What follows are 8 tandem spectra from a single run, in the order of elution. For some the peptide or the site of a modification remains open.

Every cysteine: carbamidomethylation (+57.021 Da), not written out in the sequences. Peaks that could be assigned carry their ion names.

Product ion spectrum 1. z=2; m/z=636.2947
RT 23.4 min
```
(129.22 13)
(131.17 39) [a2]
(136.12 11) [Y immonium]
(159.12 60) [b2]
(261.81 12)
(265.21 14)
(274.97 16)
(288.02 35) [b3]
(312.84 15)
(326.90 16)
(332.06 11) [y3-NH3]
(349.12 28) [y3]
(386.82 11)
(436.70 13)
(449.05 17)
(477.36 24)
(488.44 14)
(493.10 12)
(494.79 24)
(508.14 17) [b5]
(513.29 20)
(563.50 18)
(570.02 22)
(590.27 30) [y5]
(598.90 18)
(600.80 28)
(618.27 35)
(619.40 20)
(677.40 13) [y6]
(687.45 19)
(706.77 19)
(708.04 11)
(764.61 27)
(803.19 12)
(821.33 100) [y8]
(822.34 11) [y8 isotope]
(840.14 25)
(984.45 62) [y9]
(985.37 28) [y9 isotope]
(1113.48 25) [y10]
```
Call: SAEYGSSLQSSR, 99%
PTMs: none
Share of listed intensity explained: 50%
Cleavages seen: 7 of 11

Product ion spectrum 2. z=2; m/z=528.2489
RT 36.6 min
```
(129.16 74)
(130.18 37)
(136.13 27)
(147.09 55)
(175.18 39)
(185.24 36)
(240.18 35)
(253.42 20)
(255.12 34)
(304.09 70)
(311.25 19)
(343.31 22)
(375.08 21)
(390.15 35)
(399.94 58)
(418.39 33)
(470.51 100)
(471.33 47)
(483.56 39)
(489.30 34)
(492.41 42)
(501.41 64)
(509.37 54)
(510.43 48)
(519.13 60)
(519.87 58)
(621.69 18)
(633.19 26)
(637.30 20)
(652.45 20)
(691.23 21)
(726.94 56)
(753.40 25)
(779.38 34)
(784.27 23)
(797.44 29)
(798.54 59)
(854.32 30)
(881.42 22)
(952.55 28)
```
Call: not identified

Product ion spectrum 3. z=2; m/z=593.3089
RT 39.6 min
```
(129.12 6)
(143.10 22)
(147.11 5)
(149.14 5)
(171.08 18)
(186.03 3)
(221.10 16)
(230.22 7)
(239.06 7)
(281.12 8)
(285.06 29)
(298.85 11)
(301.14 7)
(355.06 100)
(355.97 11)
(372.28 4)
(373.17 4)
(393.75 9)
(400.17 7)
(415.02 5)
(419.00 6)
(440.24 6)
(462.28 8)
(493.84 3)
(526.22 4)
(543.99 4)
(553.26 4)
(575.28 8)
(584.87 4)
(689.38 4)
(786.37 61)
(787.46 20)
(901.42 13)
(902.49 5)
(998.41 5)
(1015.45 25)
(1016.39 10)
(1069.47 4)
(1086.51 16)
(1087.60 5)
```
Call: unassigned

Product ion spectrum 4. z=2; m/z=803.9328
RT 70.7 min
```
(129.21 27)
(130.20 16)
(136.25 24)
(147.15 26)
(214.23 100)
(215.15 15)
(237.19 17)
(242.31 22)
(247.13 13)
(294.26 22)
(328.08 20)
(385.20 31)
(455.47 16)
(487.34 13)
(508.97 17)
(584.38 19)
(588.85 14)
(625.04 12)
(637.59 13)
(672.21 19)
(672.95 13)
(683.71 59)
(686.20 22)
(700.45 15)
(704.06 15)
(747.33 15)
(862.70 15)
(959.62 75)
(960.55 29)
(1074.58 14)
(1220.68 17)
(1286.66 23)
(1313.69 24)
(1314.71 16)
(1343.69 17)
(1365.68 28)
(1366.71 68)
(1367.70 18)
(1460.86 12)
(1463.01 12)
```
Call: none found

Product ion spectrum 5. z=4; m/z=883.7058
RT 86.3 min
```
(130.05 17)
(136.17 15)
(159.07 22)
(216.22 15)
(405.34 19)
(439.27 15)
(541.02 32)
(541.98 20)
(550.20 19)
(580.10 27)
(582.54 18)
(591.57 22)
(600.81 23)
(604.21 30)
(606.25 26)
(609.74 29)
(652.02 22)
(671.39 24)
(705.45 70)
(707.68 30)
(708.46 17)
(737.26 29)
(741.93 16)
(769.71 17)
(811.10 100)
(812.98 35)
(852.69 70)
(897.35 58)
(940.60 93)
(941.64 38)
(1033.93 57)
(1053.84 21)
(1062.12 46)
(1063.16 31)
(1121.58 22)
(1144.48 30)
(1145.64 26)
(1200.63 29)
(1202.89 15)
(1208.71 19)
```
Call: unknown

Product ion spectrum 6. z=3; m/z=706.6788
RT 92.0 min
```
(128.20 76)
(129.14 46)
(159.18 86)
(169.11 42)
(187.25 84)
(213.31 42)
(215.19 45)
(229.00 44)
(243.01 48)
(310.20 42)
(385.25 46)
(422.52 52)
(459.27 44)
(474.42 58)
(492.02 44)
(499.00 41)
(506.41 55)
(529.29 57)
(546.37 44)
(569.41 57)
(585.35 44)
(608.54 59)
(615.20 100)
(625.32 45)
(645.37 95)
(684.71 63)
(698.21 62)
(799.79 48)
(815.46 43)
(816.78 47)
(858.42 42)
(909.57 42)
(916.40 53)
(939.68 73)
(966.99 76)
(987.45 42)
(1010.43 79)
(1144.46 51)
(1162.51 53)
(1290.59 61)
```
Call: no peptide assigned

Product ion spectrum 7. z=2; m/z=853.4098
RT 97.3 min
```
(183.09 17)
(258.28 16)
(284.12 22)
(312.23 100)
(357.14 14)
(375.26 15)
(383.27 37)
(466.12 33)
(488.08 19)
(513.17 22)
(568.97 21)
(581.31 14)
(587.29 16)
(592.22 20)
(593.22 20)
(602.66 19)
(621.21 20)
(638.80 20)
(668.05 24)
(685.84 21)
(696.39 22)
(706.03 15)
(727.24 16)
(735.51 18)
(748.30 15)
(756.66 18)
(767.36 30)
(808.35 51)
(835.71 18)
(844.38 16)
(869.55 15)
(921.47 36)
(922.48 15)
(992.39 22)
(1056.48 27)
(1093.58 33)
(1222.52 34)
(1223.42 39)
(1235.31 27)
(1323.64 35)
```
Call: no reliable match

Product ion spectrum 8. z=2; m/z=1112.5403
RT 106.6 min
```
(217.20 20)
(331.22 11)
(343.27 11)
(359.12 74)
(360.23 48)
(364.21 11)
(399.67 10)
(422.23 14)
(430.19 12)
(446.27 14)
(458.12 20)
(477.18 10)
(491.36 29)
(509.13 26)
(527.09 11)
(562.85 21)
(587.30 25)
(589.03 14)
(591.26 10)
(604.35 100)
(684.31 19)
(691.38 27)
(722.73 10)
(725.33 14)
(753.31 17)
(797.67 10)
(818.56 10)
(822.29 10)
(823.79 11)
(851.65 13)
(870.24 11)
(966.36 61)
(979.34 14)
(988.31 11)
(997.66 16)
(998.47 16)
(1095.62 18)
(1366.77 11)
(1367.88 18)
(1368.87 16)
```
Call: no reliable match

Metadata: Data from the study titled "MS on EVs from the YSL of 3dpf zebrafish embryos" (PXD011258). Species sampled: Danio rerio. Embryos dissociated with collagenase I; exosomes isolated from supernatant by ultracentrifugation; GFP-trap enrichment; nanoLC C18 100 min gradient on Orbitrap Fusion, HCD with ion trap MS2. Experimental condition: material: extracellular vesicles. Protease for the digest: trypsin. Data were collected with HCD fragmentation on LTQ Orbitrap. The fragment scans are low resolution (about ±0.5 m/z).